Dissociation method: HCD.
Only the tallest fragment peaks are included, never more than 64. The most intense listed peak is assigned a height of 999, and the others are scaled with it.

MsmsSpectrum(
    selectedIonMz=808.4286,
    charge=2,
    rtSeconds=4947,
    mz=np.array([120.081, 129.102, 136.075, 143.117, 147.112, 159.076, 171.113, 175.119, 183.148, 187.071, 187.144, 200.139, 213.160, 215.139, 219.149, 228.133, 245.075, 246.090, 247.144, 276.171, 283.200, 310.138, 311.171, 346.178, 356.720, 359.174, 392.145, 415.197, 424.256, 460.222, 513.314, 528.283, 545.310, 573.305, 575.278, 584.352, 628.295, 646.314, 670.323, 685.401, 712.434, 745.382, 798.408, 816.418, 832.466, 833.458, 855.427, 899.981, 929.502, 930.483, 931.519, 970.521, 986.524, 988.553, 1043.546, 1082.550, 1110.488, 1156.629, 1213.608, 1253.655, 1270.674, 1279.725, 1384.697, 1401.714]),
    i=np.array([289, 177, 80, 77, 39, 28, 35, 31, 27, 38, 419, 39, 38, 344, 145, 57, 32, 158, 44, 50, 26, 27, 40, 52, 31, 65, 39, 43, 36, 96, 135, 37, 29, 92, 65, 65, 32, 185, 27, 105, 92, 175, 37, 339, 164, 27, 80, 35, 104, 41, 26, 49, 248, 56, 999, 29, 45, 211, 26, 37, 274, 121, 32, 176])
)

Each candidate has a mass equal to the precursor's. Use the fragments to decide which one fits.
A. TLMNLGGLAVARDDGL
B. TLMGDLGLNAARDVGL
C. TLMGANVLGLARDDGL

A

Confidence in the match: confident
Matched peaks:
y2-H2O 171.113
a2 187.144
internal NL-CO 200.139
b2 215.139
internal NL 228.133
internal MN 246.090
b3 346.178
internal LMN 359.174
b4 460.222
a5 545.310
b5 573.305
y5 575.278
y6 646.314
b7-NH3 670.323
y7 745.382
y8-H2O 798.408
y8 816.418
y9 929.502
y10 986.524
y11 1043.546
y12 1156.629
y13-NH3 1253.655
y13 1270.674
y14-NH3 1384.697
y14 1401.714